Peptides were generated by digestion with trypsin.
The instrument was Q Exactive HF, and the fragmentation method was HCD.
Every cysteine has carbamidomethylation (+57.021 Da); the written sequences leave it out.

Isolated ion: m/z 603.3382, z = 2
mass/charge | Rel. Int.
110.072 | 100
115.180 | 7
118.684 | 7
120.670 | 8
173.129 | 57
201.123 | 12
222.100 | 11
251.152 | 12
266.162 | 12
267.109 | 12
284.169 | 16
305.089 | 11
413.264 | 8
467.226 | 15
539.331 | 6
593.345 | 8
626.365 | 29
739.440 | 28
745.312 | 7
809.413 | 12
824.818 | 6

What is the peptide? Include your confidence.
TVEHISAALHK
How sure: 0.99
Competing matches: none close

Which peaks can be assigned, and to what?
110.072 immonium H; 173.129 a2; 201.123 b2; 251.152 int HI; 266.162 y2-H2O; 267.109 int EH; 284.169 y2; 467.226 b4; 539.331 y5; 626.365 y6; 739.440 y7; 809.413 b8

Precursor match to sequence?
Theoretical m/z 603.3355; mass error +4.5 ppm.

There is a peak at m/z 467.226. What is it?
It is b4 at m/z 467.226: the first 4 residues (TVEH), charge 1+.

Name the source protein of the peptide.
Pyrimidine-specific carbamoyl phosphate synthase-aspartate carbamoyl transferase (SMACR_00930, A0A8S8ZWV7), residues 283 to 293.

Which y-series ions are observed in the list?
y2, y5, y6 and y7.